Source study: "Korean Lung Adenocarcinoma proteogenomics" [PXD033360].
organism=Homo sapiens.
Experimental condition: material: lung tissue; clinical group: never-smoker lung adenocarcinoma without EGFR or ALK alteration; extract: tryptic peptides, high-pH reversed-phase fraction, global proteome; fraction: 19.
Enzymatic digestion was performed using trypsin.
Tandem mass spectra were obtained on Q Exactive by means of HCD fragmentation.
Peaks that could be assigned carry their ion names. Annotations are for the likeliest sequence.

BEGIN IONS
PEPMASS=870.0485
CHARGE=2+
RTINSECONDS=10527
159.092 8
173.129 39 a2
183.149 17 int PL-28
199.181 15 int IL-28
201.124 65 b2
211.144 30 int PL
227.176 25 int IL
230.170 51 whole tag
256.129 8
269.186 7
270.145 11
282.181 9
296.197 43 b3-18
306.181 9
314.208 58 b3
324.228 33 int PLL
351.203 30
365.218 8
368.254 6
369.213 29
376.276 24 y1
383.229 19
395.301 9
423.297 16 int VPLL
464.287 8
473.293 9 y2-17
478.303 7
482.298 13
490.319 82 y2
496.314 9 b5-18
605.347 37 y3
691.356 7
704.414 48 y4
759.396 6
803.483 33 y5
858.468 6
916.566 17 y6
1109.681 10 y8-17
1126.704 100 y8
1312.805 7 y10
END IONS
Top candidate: SILLSVPLLVVDNK(tmt), probability 99%
Molecular formula: C78[13C]4H144N17[15N]O22
Share of listed intensity explained: 79%
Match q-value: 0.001
Organism: Homo sapiens
Observed mass: 1738.082 Da
Order not fixed by the main ion series: S1-I2, S5-V6, P7-L8